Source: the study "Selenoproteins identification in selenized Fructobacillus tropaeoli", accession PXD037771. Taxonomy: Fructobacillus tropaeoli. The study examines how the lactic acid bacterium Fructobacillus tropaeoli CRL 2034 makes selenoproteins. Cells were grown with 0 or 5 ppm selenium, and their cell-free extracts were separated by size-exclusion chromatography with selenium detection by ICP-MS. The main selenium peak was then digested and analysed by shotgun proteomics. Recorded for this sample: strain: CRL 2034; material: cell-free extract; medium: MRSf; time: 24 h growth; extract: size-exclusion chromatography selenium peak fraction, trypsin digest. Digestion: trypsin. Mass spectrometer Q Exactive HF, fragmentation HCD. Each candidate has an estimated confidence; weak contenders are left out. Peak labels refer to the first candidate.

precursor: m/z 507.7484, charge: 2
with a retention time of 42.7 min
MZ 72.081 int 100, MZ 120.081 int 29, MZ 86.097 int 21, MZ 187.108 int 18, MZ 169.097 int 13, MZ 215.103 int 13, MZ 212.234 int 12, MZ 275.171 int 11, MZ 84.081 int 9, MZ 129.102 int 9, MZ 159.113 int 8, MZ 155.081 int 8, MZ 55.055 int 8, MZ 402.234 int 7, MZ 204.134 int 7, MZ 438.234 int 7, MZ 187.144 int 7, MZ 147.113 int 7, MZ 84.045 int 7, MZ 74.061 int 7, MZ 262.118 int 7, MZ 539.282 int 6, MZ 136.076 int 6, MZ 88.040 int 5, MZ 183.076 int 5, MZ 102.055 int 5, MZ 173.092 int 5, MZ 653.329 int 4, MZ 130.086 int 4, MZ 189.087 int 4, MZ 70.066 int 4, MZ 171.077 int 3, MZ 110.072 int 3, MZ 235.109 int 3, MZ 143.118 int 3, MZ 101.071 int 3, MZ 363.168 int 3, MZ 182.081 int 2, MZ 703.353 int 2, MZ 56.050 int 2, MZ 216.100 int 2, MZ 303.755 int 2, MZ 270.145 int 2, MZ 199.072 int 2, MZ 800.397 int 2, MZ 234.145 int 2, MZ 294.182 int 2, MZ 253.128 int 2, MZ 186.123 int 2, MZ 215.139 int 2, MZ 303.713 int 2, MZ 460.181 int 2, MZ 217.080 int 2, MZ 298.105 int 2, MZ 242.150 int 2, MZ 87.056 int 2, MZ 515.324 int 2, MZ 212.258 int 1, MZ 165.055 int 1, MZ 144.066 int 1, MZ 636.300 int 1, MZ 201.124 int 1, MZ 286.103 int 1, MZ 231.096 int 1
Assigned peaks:
  147.11 y(1)
  204.13 y(2)
  275.17 y(3)
  438.23 y(4)
  539.28 y(5)
  270.15 y(5)++
  653.33 y(6)
  800.40 y(7)
  215.10 b(2)
  129.10 y(1)-H2O
  130.09 y(1)-NH3
  186.12 y(2)-H2O
  636.30 y(6)-NH3
  187.11 a(2)
  216.10 NT internal
  235.11 YA internal
  262.12 FN internal
  363.17 FNT internal
  72.08 Imm-V
  74.06 Imm-T
  84.08 Imm-K-NH3
  87.06 Imm-N
  88.04 Imm-D
  120.08 Imm-F
  136.08 Imm-Y
Suggested sequence: VDFNTYAGK
Reliability: very strong
PTMs: none
Calculated monoisotopic mass: 1013.4818 Da
Precursor mass error: +0.4 ppm
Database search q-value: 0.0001
From protein: ATPase component (DppD) (FTRO_0080150, A0A3F3H137)
Location: 13-21
Precursor neutral mass: 1013.482 Da